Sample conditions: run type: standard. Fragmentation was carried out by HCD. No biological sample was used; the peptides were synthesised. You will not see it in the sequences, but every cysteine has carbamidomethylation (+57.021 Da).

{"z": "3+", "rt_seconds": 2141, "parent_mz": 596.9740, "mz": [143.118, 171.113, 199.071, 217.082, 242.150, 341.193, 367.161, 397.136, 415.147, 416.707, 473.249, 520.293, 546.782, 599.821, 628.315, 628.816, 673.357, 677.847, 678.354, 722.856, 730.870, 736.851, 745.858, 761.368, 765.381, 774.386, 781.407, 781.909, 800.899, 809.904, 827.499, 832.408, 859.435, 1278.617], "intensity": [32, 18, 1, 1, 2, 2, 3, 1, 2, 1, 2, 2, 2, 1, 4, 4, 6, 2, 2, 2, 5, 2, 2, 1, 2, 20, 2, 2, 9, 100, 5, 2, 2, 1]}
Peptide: AVASDFYLRYYVGHK
Confidence: near certain, 99%
PTMs: none | Formula: C85H121N21O22 | Monoisotopic mass: 1787.8995 Da | Share of listed intensity explained: 82% | Cleavages seen: 7 of 14 | Precursor neutral mass: 1787.900 Da | Order not fixed by the main ion series: Y7-V12, G13-K15
Fragment ions: 809.90 = y13++, 143.12 = a2, 774.39 = y12++, 171.11 = b2, 800.90 = y13-H2O++, 673.36 = y10++, 730.87 = y11++, 242.15 = b3, 859.44 = y14++, 765.38 = y12-H2O++, 341.19 = y3, 599.82 = y9++